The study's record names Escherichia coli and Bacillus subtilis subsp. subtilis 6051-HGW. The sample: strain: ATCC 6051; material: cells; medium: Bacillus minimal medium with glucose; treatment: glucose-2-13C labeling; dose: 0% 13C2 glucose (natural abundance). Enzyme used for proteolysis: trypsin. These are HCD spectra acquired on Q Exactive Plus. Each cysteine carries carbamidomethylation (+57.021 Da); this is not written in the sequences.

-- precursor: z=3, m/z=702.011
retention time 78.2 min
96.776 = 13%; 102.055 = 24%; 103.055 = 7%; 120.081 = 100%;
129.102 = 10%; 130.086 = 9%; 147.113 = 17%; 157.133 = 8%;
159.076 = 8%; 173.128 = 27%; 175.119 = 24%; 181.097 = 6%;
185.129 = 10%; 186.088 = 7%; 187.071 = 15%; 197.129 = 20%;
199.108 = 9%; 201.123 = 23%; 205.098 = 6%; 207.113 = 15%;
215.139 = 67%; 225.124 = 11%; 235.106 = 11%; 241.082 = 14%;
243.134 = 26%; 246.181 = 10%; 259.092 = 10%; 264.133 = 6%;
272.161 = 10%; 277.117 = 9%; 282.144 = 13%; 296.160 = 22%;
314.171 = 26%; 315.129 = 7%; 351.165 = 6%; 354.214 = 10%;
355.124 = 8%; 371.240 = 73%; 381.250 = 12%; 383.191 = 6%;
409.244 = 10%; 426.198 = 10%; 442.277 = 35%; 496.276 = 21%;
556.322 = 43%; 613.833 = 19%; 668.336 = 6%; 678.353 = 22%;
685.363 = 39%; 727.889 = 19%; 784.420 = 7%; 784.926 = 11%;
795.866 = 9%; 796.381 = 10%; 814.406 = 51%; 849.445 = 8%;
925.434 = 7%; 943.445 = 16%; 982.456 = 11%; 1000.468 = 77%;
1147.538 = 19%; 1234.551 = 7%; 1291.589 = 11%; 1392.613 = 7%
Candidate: EIALSPTTGSFGEEENAPVR - 0.99
Formula: C90H142N24O34
Explained intensity: 79%
Bonds covered: 13 of 19
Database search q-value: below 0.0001
From protein: Phosphomethylpyrimidine synthase (thiC, P45740)
Residues whose order the peaks leave open: E1-I2, L4-S5, P6-T8, G9-S10, P18-V19
Fragment annotation:
* 120.08 = imm. F
* 1000.47 = y9
* 371.24 = y3
* 215.14 = a2
* 814.41 = y7
* 556.32 = y5
* 685.36 = y6
* 442.28 = y4
* 173.13 = LS-CO internal
* 243.13 = b2
* 314.17 = b3
* 102.06 = a1
* 175.12 = y1
* 201.12 = LS internal
* 296.16 = b3-H2O
* 496.28 = b5-H2O
* 197.13 = PV internal
* 1147.54 = y10
* 943.45 = y8
* 187.07 = GE internal
* 207.11 = SF-CO internal
* 241.08 = EE-H2O internal
* 1291.59 = y12
* 235.11 = SF internal
* 225.12 = b2-H2O
* 982.46 = y9-H2O
* 185.13 = IA internal
* 409.24 = b4-H2O
* 259.09 = EE internal
* 272.16 = ALS internal
* 354.21 = y3-NH3
* 795.87 = y15++
* 199.11 = PT internal
* 157.13 = IA-CO internal
* 159.08 = TG internal
* 315.13 = ENA internal
* 186.09 = NA internal
* 925.43 = y8-H2O
* 668.34 = y6-NH3
* 205.10 = FG internal
* 181.10 = PT-H2O internal